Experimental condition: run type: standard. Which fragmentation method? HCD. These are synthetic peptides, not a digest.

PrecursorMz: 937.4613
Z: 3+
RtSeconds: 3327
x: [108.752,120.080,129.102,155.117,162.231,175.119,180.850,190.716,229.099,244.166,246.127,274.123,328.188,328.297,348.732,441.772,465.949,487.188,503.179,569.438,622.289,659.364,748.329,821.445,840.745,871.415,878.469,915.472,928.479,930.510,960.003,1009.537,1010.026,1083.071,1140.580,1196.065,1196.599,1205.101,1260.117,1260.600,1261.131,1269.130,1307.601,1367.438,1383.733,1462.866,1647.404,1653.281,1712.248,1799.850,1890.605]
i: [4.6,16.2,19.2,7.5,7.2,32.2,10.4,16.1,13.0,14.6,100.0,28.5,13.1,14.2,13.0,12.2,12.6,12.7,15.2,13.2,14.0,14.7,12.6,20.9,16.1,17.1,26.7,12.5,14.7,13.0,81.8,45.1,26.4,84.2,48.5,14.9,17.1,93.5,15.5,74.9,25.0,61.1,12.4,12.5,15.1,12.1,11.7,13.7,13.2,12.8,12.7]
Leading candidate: C[+57.0215]LQEDFVYNLQVLEERDLELER, 99%
Chemical formula: C122H192N32O42S; Monoisotopic mass: 2809.3593 Da; Intensity explained: 55%; Neutral mass: 2809.362 Da
Marked peaks:
175.12 y1
930.51 y7
821.45 y13^2+
878.47 y14^2+
960.00 y15^2+
1009.54 y16^2+
1083.07 y17^2+
1140.58 y18^2+
1205.10 y19^2+
1269.13 y20^2+
274.12 b2
1196.60 y19-NH3^2+
1260.12 y20-H2O^2+
246.13 a2
120.08 Imm-F